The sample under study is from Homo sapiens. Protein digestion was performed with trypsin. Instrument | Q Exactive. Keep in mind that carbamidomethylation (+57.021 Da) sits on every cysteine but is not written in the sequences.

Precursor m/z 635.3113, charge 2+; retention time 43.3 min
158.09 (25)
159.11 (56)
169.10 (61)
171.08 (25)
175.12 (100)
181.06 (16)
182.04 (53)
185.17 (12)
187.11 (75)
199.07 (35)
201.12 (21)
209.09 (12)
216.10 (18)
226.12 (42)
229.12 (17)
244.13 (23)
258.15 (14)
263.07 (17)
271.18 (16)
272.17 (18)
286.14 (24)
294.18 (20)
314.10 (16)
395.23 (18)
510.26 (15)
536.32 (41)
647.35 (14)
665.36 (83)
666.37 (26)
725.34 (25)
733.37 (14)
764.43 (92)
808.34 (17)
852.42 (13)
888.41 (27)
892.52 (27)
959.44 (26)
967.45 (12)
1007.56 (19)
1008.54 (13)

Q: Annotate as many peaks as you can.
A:
175.12 y1 +R
536.32 y4 +TFL
665.36 y5 +E
764.43 y6 +V
892.52 y7 +K
1007.56 y8 +D
263.07 b2 +DM(+15.99)
158.09 y1-NH3
271.18 y2-NH3
647.35 y5-H2O
199.07 b2-CH4SO
314.10 b3-CH4SO

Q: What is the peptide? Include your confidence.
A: DM(+15.99)DKVETFLR
Assignment confidence: 0.99
Other possibilities: nothing close

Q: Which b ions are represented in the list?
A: b2.